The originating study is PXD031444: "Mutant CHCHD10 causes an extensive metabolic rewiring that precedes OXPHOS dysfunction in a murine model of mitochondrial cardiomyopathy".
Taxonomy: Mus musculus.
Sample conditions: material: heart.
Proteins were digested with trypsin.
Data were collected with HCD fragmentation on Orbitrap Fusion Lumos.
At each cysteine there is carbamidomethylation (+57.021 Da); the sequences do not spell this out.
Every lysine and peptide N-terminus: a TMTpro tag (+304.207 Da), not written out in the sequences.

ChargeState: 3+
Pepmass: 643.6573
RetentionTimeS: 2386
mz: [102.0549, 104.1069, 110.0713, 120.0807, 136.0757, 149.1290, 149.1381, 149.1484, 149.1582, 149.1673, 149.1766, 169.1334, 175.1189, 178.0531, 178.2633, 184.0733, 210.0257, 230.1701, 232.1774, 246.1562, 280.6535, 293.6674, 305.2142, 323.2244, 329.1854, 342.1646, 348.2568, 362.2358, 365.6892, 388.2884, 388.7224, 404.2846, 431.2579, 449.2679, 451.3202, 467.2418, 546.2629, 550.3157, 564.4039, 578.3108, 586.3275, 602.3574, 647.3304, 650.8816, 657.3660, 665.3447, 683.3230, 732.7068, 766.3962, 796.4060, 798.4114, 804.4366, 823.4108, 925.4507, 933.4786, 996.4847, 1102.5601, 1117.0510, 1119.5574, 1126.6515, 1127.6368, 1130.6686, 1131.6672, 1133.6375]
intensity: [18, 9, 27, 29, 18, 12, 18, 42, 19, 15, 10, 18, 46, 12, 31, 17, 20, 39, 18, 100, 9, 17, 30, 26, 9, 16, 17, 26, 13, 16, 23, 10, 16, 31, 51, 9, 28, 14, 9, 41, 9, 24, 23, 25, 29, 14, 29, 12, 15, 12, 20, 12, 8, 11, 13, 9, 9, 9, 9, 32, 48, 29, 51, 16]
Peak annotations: y1+ +R at 175.1189 | y5+ at 546.2629 | y6+ +H at 683.3230 | y6++ at 342.1646 | y7+ +L at 796.4060 | y8+ +E at 925.4507 | y9+ +A at 996.4847 | b2+ +H[Oxidation]Q at 586.3275 | b2++ at 293.6674 | b3+ +A at 657.3660 | b3++ at 329.1854 | b4+ +F at 804.4366 | b5+ +E at 933.4786 | b5++ at 467.2418 | imm E at 102.0549 | imm H at 110.0713 | imm F at 120.0807 | intact tag at 305.2142
Proposed peptide: H[Oxidation]QAFEAELHANADR
Est. probability: 75%
Alternatives: something else, 25%